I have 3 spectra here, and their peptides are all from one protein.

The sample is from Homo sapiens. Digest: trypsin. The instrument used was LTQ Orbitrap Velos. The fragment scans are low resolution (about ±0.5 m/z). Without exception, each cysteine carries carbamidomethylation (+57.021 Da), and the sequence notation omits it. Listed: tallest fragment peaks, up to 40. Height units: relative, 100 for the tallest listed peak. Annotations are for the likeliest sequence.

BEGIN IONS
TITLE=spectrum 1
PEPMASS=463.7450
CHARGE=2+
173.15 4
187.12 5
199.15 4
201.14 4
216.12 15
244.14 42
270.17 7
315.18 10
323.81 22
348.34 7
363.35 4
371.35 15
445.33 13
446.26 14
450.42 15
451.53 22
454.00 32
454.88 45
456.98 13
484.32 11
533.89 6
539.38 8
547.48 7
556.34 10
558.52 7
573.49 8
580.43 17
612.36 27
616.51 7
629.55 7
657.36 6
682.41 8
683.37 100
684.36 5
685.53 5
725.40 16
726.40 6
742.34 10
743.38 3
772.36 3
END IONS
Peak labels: {"683.37": "y6", "454.88": "precursor-H2O²⁺", "244.14": "b2", "612.36": "y5", "216.12": "a2", "371.35": "y3", "484.32": "y4", "556.34": "b5", "315.18": "b3", "539.38": "b5-NH3", "270.17": "y2", "657.36": "b6", "684.36": "y6 isotope", "772.36": "b7"}
Peptide call: GWAQLTDK(+8)
Certainty: high, 99%

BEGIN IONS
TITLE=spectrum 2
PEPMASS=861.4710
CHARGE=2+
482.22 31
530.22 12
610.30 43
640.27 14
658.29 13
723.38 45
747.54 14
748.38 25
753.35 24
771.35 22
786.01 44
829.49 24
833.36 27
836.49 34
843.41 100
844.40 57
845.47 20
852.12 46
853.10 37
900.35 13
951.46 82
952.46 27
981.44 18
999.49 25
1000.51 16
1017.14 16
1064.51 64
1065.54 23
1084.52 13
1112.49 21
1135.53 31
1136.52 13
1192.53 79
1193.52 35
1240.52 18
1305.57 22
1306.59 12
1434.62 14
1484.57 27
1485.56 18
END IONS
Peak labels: {"951.46": "y8", "1192.53": "y11", "1064.51": "y9", "852.12": "precursor-H2O²⁺", "723.38": "y6", "610.30": "y5", "1193.52": "y11 isotope", "836.49": "y7", "482.22": "y4", "1135.53": "y10", "1484.57": "b13", "952.46": "y8 isotope", "999.49": "b9", "753.35": "b7-H2O", "1065.54": "y9 isotope", "771.35": "b7", "1305.57": "y12", "1112.49": "b10", "1240.52": "b11", "1485.56": "b13 isotope", "981.44": "b9-H2O", "1000.51": "b9 isotope", "640.27": "b6-H2O", "1434.62": "y13", "1136.52": "y10 isotope", "658.29": "b6", "1084.52": "a10", "1306.59": "y12 isotope", "530.22": "b4"}
Peptide call: WTELGALDILQMLGR(+6)
Certainty: high, 99%

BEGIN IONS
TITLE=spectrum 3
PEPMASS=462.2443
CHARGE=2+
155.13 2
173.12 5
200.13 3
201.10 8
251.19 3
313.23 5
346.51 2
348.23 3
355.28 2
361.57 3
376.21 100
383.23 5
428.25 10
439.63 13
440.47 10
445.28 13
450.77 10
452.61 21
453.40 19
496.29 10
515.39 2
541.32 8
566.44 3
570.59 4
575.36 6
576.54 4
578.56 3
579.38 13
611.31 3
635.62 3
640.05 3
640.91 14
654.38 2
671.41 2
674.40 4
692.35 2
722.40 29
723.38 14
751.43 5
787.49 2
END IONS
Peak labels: {"376.21": "y6²⁺", "722.40": "b7-NH3", "723.38": "b7-NH3 isotope", "496.29": "b5", "428.25": "y3", "541.32": "y4", "751.43": "y6", "313.23": "y2", "383.23": "b4", "173.12": "b2", "611.31": "b6", "355.28": "a4", "654.38": "y5", "155.13": "b2-H2O"}
Peptide call: GDPLLDQR(+10)
Certainty: high, 99%

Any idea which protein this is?
U5 small nuclear ribonucleoprotein 200 kDa helicase (SNRNP200, O75643).